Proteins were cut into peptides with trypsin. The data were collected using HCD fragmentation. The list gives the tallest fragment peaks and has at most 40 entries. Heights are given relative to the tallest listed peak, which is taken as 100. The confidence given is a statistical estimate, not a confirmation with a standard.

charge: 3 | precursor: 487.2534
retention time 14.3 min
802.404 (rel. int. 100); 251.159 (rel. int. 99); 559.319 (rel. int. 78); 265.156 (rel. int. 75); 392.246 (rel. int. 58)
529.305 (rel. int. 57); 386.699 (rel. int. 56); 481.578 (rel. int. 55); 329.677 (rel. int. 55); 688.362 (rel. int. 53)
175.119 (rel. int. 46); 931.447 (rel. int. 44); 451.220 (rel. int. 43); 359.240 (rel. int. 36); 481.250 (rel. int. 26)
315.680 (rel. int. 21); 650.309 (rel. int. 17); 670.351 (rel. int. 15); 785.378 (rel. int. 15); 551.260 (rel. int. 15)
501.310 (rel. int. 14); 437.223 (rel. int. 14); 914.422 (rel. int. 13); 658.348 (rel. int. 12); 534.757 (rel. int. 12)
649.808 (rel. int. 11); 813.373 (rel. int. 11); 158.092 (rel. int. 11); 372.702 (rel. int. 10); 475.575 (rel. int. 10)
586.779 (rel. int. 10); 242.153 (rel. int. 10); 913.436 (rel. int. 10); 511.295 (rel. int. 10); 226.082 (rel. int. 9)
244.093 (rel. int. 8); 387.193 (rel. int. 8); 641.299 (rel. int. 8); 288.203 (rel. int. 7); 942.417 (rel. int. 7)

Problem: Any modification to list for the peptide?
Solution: Yes; a TMTpro tag on the N-terminus.

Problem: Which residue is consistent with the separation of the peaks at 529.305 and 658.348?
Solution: The gap comes to 129.043. The residue that fits is glutamate (E), residue mass 129.043.

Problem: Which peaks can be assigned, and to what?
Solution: y1+ +R (175.119); y2+ +L (288.203); y3+ +A (359.240); y5+ +AE (559.319); y6+ +E (688.362); y7+ +N (802.404); y8+ +E (931.447); y9++ +H (534.757); b1+ +[+304.2071]-S (392.246); b2+ +H (529.305); b2++ (265.156); b3+ +E (658.348); b3++ (329.677); b4++ +N (386.699); b5++ +E (451.220); b7++ +AE (551.260); b8++ +A (586.779); y1-NH3+ (158.092); y6-H2O+ (670.351); y7-NH3+ (785.378); y8-H2O+ (913.436); y8-NH3+ (914.422); b2-H2O+ (511.295); a2+ (501.310); p-H2O+++ (481.250); p-NH3+++ (481.578); int EN-H2O (226.082); int EN (244.093)

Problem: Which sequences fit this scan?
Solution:
#1 [+304.2071]-SHENEAEALR (prob. 0.99)

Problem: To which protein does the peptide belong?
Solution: Unconventional myosin-Va (Myo5a, Q99104), residues 1332 to 1341.

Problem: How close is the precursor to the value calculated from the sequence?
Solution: Compared with the calculated m/z (487.2535), the error amounts to -0.3 ppm.

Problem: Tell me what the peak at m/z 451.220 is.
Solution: The peak at m/z 451.220 is b5++: the first 5 residues (SHENE), charge 2+.

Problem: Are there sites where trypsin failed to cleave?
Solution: No site was missed.